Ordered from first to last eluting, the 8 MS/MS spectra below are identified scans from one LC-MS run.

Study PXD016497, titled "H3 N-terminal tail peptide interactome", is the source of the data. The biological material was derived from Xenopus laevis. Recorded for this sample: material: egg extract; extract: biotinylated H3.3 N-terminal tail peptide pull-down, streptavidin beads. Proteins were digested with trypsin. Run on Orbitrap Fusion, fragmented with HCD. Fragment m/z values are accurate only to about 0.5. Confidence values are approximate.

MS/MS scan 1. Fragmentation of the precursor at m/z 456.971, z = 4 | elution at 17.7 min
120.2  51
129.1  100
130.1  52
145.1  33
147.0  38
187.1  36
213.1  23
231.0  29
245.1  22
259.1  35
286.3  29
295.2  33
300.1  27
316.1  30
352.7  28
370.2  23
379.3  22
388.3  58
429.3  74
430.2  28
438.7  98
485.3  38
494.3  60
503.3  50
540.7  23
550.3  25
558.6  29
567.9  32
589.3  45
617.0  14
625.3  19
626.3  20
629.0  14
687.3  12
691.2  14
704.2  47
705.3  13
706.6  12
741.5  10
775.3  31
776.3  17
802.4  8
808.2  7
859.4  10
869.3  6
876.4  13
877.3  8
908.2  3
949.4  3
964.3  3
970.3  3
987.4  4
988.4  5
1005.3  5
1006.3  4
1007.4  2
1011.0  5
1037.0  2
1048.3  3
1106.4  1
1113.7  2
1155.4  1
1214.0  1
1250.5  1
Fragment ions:
mz,ion
120.2,immonium F
129.1,y1-H2O
147.0,y1
231.0,y2-NH3
295.2,y5(2+)
300.1,b3
352.7,y6(2+)
388.3,y7(2+)
429.3,b4
430.2,b4 isotope
438.7,y8(2+)
503.3,y9(2+)
567.9,y10(2+)
589.3,y5
625.3,y11(2+)
687.3,y6-NH3
691.2,b6
704.2,y6
705.3,y6 isotope
775.3,y7
776.3,y7 isotope
802.4,b7-H2O
859.4,y8-NH3
876.4,y8
877.3,y8 isotope
949.4,b8
987.4,y9-H2O
988.4,y9-NH3
1005.3,y9
1006.3,y9 isotope
Best match: LGEEFDEETADGRKTK (firm, 99%)
PTMs: none; Formula: C76H121N21O31; Stretches of unproven order: L1-E3, G12-T15

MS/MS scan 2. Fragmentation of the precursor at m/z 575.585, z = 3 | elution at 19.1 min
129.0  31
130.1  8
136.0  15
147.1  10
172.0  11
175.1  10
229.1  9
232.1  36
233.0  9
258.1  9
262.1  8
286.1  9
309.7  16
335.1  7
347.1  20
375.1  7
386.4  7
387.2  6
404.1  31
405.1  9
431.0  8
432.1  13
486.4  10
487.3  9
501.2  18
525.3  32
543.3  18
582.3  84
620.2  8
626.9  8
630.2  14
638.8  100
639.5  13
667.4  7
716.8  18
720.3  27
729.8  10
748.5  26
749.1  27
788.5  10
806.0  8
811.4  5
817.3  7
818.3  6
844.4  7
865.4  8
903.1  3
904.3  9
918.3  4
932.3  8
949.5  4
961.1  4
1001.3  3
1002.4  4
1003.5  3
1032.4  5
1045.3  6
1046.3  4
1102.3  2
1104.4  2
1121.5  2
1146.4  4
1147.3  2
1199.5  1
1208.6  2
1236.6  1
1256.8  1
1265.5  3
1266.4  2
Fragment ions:
mz,ion
136.0,immonium Y
175.1,y1
229.1,b3
232.1,y2
258.1,a4
286.1,b4
309.7,y5(2+)
347.1,y3
432.1,b5-NH3
525.3,y9(2+)
582.3,y10(2+)
630.2,y11-NH3(2+) or y11-H2O(2+)
638.8,y11(2+)
720.3,y12(2+)
749.1,y13(2+)
806.0,y14(2+)
844.4,y7-NH3
1032.4,y9-NH3
1146.4,y10-NH3
1147.3,y10-NH3 isotope
Best match: GGNGYINGMQDDRDGR (firm, 99%)
PTMs: none; Formula: C67H105N25O27S; Stretches of unproven order: G8-D11, D12-R13

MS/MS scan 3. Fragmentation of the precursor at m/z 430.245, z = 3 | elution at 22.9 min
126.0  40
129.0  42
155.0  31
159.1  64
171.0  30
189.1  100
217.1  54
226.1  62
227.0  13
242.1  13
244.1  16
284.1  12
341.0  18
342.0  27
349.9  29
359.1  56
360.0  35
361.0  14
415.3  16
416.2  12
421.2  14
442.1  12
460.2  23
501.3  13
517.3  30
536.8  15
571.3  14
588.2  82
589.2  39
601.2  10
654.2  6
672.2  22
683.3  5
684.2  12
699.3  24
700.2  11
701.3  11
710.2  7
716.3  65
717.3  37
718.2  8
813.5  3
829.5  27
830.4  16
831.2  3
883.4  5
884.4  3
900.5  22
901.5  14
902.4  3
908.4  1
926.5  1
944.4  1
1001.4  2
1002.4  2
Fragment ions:
mz,ion
129.0,y1-H2O
189.1,a2
217.1,b2
342.0,b7-H2O(2+)
359.1,y6(2+)
415.3,y7(2+)
416.2,y3
442.1,b5-H2O
460.2,b5
501.3,y9(2+)
517.3,y4
536.8,y10(2+)
571.3,y5-NH3
588.2,y5
589.2,y5 isotope
601.2,y11(2+)
683.3,b7-H2O
684.2,b7-NH3
699.3,y6-NH3
700.2,y6-NH3 isotope
716.3,y6
717.3,y6 isotope
829.5,y7
830.4,y7 isotope
883.4,y8-NH3
884.4,y8-NH3 isotope
900.5,y8
901.5,y8 isotope
Best match: SEATALQATLRK (firm, 99%)
PTMs: none; Formula: C54H97N17O19; Stretches of unproven order: L10-K12

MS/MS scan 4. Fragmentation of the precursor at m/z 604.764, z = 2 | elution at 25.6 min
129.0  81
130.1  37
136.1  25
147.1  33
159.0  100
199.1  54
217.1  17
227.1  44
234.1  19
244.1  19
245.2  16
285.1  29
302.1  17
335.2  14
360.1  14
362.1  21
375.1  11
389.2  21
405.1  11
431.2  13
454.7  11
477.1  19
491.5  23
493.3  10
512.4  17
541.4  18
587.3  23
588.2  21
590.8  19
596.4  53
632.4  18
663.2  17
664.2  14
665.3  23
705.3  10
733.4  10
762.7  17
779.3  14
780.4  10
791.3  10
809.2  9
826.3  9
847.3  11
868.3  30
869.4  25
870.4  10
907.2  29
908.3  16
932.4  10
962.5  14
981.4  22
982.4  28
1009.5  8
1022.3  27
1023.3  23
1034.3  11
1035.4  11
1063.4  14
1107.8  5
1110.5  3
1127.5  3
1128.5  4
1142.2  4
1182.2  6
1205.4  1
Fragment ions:
mz,ion
129.0,y1-H2O
147.1,y1
234.1,y2
302.1,b2
362.1,y3
431.2,b3
477.1,y4
663.2,y5
847.3,b6
907.2,y7
908.3,y7 isotope
1022.3,y8
1034.3,a8
Best match: WDEDWDKSK (firm, 99%)
PTMs: none; Formula: C54H73N13O19; Stretches of unproven order: none

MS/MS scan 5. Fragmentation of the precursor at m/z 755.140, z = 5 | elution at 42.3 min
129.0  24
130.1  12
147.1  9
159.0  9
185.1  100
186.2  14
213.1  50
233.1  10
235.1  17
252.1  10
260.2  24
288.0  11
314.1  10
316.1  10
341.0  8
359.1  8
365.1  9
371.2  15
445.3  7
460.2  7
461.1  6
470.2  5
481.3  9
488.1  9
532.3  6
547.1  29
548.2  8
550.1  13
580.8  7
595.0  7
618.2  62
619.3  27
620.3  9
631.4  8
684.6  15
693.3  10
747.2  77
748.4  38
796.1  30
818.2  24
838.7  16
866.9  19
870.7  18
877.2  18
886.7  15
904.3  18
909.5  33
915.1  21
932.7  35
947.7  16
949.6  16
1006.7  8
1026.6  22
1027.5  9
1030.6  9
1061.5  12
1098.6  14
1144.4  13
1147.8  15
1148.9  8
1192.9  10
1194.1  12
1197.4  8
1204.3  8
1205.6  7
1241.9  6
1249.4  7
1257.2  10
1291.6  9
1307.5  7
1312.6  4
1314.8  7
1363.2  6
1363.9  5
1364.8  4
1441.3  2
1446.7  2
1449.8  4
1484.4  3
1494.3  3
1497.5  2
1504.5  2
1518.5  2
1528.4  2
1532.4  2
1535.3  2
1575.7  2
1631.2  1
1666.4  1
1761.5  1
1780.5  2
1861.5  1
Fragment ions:
mz,ion
129.0,y1-H2O
147.1,y1
185.1,a2
213.1,b2
260.2,y2
316.1,a3
371.2,y3-H2O
445.3,b4
460.2,y4
547.1,y5
618.2,y6
619.3,y6 isotope
747.2,y7
748.4,y7 isotope
818.2,y8
909.5,b24(3+)
932.7,y9
947.7,b25(3+)
1144.4,y20(2+)
1241.9,b22(2+)
1291.6,b12
1363.9,b24(2+)
Best match: LVMTTPHVSEPVHGENEHDDEQDENNAEASAELK (firm, 99%)
PTMs: none; Formula: C155H239N45O63S; Stretches of unproven order: L1-V2, M3-T4, T5-V12, H13-G14, E15-Q22, D23-E24, A31-E32

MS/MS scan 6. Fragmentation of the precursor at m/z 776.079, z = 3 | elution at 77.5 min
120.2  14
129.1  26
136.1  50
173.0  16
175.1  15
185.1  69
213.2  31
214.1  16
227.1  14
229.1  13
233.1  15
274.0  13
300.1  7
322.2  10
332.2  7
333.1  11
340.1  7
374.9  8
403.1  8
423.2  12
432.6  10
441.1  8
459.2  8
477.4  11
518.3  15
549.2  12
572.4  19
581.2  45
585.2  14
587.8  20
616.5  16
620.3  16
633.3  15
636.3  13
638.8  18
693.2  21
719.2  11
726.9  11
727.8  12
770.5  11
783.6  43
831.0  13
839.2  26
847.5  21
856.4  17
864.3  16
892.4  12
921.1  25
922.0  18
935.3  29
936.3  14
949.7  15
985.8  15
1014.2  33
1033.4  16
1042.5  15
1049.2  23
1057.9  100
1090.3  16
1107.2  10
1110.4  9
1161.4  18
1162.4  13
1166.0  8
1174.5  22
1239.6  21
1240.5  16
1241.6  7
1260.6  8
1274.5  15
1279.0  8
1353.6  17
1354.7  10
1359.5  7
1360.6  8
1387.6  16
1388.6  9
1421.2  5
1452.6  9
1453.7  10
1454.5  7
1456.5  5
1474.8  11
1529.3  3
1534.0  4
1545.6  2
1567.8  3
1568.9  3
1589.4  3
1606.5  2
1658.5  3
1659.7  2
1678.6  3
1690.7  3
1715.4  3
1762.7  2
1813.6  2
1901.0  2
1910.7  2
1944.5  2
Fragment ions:
mz,ion
120.2,immonium F
175.1,y1
185.1,a2
213.2,b2
300.1,b3
340.1,b4-NH3
518.3,y4
620.3,y10(2+)
633.3,y5 or b6
726.9,y12(2+)
783.6,y13(2+) or b14(2+)
847.5,y14(2+) or b15(2+)
856.4,b8-H2O
892.4,y7
921.1,y15(2+)
985.8,y16(2+)
1014.2,y17(2+)
1057.9,y18(2+)
1239.6,y10
1240.5,y10 isotope
1353.6,y11
1354.7,y11 isotope
1452.6,y12
Best match: VLSGEFQIVNPHLMKDLTER (firm, 99%)
PTMs: none; Formula: C103H168N28O31S; Stretches of unproven order: V1-L2, F6-I8, P11-L13, M14-D16, L17-E19

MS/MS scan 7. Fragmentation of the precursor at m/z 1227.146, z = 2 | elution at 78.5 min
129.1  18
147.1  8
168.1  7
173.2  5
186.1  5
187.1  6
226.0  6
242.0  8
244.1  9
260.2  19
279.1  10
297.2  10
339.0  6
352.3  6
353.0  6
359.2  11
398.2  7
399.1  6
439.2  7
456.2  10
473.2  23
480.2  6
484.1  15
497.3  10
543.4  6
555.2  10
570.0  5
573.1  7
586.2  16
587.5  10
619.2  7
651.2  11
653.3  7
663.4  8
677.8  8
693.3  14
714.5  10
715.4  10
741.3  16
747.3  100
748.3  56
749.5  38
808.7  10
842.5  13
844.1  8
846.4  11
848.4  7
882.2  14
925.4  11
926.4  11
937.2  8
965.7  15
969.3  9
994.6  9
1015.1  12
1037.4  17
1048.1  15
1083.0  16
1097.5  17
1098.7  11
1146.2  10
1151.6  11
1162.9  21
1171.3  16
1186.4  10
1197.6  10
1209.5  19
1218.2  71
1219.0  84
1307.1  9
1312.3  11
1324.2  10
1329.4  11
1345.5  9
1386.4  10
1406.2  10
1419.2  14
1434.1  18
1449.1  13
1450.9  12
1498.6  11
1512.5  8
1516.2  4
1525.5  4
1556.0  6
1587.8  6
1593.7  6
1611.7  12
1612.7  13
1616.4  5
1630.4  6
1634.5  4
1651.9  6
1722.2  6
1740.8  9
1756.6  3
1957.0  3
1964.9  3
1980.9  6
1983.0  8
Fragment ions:
mz,ion
129.1,y1-H2O
147.1,y1
226.0,b2
242.0,y2-H2O
260.2,y2
279.1,b3-H2O
297.2,b3
359.2,y3
398.2,b4
456.2,y4-NH3
473.2,y4
480.2,b5-NH3
497.3,b5
586.2,y5
651.2,b7-NH3
693.3,b14(2+)
714.5,y6
842.5,y7
969.3,b10
1048.1,b20(2+)
1097.5,b21(2+)
1197.6,y10
1218.2,prec-H2O(2+)
1219.0,prec-NH3(2+)
1498.6,b15
1593.7,b16-H2O
1611.7,b16
1612.7,b16 isotope
1957.0,y18
1980.9,b19
Best match: KPATVGNGEDESAELIQQINVLK (firm, 99%)
PTMs: none; Formula: C105H177N29O38; Stretches of unproven order: K1-P2, G6-D10, E11-A13

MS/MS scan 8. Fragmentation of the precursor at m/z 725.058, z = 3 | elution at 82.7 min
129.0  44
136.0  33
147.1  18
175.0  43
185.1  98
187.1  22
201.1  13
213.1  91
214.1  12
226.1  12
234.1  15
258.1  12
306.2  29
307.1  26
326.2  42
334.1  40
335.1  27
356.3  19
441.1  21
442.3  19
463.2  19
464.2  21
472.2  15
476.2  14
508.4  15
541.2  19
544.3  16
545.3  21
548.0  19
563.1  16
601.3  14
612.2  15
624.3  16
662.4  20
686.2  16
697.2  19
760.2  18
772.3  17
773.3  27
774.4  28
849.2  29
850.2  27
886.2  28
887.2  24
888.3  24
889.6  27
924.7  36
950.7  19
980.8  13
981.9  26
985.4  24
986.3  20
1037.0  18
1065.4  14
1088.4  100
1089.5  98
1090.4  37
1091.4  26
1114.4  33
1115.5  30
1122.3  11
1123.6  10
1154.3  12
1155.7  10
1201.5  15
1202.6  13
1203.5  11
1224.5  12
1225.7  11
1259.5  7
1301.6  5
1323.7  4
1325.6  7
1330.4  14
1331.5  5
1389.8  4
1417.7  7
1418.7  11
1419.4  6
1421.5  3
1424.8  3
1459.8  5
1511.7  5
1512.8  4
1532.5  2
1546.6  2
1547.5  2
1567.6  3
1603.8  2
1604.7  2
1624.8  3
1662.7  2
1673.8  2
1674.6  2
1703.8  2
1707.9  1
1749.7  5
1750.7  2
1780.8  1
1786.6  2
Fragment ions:
mz,ion
129.0,y1-H2O
136.0,immonium Y
147.1,y1
185.1,a2
213.1,b2
234.1,y2
326.2,b3
541.2,y5
601.3,y10(2+)
697.2,y6
774.4,y13(2+)
924.7,y16(2+)
980.8,y17(2+)
1088.4,y9
1201.5,y10
1202.6,y10 isotope
1417.7,y12
Best match: VLIVSDESELPYMRPPLSK (firm, 99%)
PTMs: none; Formula: C98H161N23O30S; Protein's organism: Xenopus laevis; Stretches of unproven order: V1-L2, V4-D6, S8-E9, P11-M13, P15-L17